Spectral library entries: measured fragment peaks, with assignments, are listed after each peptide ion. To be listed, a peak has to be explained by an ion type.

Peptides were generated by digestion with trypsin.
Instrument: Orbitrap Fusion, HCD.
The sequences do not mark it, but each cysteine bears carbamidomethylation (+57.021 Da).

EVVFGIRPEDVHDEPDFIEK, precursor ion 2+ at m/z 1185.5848
201.1231: 238 = a_2
213.0863: 188 = int PD
215.1020: 195 = int DV
227.1028: 205 = int PE
229.1178: 364 = b_2
258.1438: 303 = y_2-H2O
276.1547: 224 = y_2
310.1754: 210 = b_3-H2O
360.1549: 289 = int PDF
536.3082: 562 = y_4
747.3669: 249 = b_13^2+
748.3845: 1000 = y_6
801.4578: 259 = b_7
811.8922: 457 = b_14^2+
859.4130: 155 = y_7-H2O
877.4287: 339 = y_7
917.9331: 449 = b_16^2+
918.4330: 706 = b_16^2+ isotope
991.4650: 669 = b_17^2+
1048.0048: 237 = b_18^2+
1048.5090: 551 = b_18^2+ isotope
1112.5289: 413 = b_19^2+
1142.5817: 806 = b_10
1176.5724: 535 = precursor-H2O^2+
1228.5779: 296 = y_10
1378.7021: 287 = b_12
1493.7323: 852 = b_13
1622.7756: 716 = b_14
Confidence: firm